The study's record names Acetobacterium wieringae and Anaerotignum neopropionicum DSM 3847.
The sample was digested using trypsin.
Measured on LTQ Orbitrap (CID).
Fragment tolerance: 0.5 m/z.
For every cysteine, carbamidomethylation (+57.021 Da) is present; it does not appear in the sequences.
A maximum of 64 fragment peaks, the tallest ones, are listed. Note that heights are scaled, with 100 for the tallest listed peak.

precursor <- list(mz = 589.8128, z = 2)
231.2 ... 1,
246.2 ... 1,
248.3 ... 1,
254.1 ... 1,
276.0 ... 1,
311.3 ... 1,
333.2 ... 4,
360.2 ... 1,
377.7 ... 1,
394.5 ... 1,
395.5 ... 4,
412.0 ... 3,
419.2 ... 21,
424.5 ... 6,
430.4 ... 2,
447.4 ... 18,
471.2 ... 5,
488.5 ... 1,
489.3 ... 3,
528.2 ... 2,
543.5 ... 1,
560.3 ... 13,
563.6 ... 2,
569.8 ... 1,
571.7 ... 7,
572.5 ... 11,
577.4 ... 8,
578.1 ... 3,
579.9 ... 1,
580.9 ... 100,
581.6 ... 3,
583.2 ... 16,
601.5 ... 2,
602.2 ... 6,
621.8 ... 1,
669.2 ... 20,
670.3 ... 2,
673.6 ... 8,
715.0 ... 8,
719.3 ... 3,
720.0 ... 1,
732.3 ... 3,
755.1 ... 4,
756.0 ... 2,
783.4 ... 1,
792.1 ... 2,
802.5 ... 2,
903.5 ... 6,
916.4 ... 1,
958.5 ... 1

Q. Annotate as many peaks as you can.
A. 246.2 -> y(2), 333.2 -> y(3), 447.4 -> y(4), 489.3 -> b(4)-17, 560.3 -> y(5), 580.9 -> p-18^2, 602.2 -> b(5)-17, 673.6 -> y(6), 732.3 -> b(6), 802.5 -> y(7), 903.5 -> y(8)

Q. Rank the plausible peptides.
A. QFTELINSAR (99%)

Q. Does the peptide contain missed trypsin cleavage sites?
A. No site was missed.

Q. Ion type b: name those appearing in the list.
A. b6.